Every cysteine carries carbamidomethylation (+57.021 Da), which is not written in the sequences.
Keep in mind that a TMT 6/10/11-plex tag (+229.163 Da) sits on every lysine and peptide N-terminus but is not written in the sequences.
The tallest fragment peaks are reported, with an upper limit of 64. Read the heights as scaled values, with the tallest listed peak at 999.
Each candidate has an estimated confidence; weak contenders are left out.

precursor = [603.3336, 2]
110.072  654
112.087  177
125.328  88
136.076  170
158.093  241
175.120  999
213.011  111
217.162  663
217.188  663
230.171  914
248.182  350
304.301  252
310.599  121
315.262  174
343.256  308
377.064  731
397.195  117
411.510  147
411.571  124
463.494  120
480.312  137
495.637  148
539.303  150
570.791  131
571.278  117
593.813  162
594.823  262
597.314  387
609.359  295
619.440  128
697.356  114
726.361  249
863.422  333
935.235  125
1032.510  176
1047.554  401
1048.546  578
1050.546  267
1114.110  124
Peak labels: 175.120 is y1 | 597.314 is y5 | 726.361 is y6 | 863.422 is y7 | 343.256 is b1 | 480.312 is b2 | 609.359 is b3 | 158.093 is y1-NH3 | 315.262 is a1 | 594.823 is parent-NH3++ | 110.072 is Imm-H | 112.087 is Imm-R-NH3 | 230.171 is cleaved tag
Proposed peptide: LHEVGHER (strong)
Modifications: only the fixed ones | Chemical formula: C49[13C]4H85N16[15N]O15 | Calculated monoisotopic mass: 1204.6516 Da | Precursor error: +0.9 ppm | Explained intensity: 45% | Bonds covered: 4 of 7 | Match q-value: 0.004 | Protein: PTPRF interacting protein alpha 1 (Ppfia1, A0A0G2K3L9) | Order not fixed by the main ion series: V4-E7

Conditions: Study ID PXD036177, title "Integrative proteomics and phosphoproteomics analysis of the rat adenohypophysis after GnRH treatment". The specimen is from Rattus norvegicus. Recorded for this sample: material: adenohypophysis; multiplexed conditions: negative control and GnRH (gonadorelin) treated. Protease for the digest: trypsin. Spectra were acquired by HCD fragmentation; the instrument was Q Exactive HF.